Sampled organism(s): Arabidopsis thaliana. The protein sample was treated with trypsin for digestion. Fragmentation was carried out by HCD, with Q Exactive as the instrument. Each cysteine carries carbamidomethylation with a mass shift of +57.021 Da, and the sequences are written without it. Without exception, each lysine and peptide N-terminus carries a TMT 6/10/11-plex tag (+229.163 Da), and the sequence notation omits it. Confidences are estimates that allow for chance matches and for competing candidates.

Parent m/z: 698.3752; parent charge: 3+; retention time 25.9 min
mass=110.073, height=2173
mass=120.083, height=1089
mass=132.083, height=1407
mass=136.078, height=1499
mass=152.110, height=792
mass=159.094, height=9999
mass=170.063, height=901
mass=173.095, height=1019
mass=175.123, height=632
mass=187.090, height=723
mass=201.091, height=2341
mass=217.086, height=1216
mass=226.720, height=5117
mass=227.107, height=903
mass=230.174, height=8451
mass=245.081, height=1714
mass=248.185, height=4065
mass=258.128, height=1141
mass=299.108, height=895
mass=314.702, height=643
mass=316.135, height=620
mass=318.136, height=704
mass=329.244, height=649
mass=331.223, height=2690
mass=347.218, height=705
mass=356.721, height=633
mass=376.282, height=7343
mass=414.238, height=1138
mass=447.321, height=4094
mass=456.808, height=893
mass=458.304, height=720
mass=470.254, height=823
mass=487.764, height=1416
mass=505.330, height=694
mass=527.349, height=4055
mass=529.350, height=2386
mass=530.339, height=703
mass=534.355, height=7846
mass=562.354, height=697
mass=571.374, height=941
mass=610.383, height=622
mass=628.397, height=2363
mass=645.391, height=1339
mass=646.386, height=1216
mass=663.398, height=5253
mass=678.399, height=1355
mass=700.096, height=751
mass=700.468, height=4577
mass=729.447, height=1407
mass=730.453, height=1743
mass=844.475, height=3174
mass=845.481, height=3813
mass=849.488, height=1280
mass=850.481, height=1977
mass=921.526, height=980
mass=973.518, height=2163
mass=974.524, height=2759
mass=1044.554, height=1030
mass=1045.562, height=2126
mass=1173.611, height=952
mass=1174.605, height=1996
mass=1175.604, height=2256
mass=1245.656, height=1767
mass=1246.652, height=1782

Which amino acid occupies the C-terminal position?
Lysine [K].

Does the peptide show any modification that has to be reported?
No modifications to list.

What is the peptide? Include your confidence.
TPVTTDEAEAWESAK, high

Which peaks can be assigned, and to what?
159.09 imm W, 173.10 int(EA-CO), 201.09 int(EA), 217.09 int(TD), 230.17 intact tag, 245.08 int(DE), 258.13 int(AW), 316.14 int(WE), 318.14 int(TTD), 331.22 b1+, 376.28 y1+, 447.32 y2+, 527.35 b3+, 534.36 y3+, 610.38 b4-H2O+, 628.40 b4+, 645.39 y4-H2O+, 663.40 y4+, 729.45 b5+, 844.48 b6+, 849.49 y5+, 973.52 b7+, 1044.55 b8+, 1173.61 b9+

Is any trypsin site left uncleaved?
None were missed.